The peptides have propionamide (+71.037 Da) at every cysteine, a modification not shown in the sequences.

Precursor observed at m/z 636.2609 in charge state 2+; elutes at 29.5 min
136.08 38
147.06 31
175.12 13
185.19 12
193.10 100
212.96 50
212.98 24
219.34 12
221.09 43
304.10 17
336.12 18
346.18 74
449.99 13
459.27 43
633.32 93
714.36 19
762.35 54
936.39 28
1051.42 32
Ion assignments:
ion	m/z
y_1 +R	175.12
y_4 +GGG	346.18
y_5 +L	459.27
y_6 +C	633.32
y_7 +E	762.35
y_8 +C	936.39
y_9 +D	1051.42
b_2 +GY	221.09
b_3 +D	336.12
a_2	193.10
int CE	304.10
imm(Y)	136.08
Matches:
1. GYDCECLGGGR, probability 99%
Calculated monoisotopic mass: 1270.5071 Da
Share of listed intensity explained: 77%
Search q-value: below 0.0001
Protein match: 14 kDa phosphohistidine phosphatase (PHPT1, Q32PA4)
Protein positions: 68-78
Species: Bos taurus
Neutral mass: 1270.507 Da
Order not shown by the fragments: G1-Y2

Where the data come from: The sample under study is from Bos taurus. The sample: strain: German Holstein; material: kidney cortex and medulla; medium: total mixed ration, 15% crude protein. enzyme=trypsin. The instrument was Q Exactive HF.